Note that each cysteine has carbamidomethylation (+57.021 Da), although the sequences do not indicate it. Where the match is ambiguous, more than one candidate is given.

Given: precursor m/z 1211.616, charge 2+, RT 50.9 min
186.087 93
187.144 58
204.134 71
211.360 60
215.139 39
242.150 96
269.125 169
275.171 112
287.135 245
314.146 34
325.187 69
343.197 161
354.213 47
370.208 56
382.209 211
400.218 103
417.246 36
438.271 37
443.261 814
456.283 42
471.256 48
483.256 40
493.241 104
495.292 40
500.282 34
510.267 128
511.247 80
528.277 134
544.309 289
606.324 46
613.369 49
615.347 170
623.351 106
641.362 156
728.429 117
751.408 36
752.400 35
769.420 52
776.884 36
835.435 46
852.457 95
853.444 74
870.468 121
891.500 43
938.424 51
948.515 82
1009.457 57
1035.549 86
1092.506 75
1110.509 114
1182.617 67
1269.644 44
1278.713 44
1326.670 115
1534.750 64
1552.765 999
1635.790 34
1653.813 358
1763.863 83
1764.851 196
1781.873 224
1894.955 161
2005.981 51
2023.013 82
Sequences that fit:
- GQTIQIQTPEGSFSGYLATPAAGK (confidence 99%)
Elemental formula: C107H168N28O36
Calculated monoisotopic mass: 2421.2176 Da
Bond coverage: 19 of 23
Protein: Dienelactone hydrolase family protein (H16_A3488, Q0K615)
Taxon: Cupriavidus necator
Neutral mass: 2421.217 Da
Order not fixed by the main ion series: G1-Q2, P9-E10, P20-A21, G23-K24
Explained peaks:
186.087 93 b2
187.144 58 int TI-28
204.134 71 y2
211.360 60 ?
215.139 39 int TI
242.150 96 int IQ
269.125 169 b3-18
275.171 112 y3
287.135 245 b3
314.146 34 ?
325.187 69 int QTI-18
343.197 161 int QTI
354.213 47 ?
370.208 56 int QIQ
382.209 211 b4-18
400.218 103 b4
417.246 36 ?
438.271 37 ?
443.261 814 y5
456.283 42 int TIQI
471.256 48 int QTIQ
483.256 40 ?
493.241 104 ?
495.292 40 ?
500.282 34 a5
510.267 128 b5-18
511.247 80 b5-17
528.277 134 b5
544.309 289 y6
606.324 46 ?
613.369 49 a6
615.347 170 y7
623.351 106 b6-18
641.362 156 b6
728.429 117 y8
751.408 36 b7-18
752.400 35 b7-17
769.420 52 b7
776.884 36 y16^2+
835.435 46 ?
852.457 95 b8-18
853.444 74 b8-17
870.468 121 b8
891.500 43 y9
938.424 51 ?
948.515 82 y10
1009.457 57 ?
1035.549 86 y11
1092.506 75 ?
1110.509 114 ?
1182.617 67 y12
1269.644 44 y13
1278.713 44 ?
1326.670 115 y14
1534.750 64 y16-18
1552.765 999 y16
1635.790 34 y17-18
1653.813 358 y17
1763.863 83 y18-18
1764.851 196 y18-17
1781.873 224 y18
1894.955 161 y19
2005.981 51 y20-17
2023.013 82 y20

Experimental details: The analysed material came from Cupriavidus necator H16. Enzymatic digestion was performed using trypsin. Instrument = Q Exactive HF; fragmentation = HCD.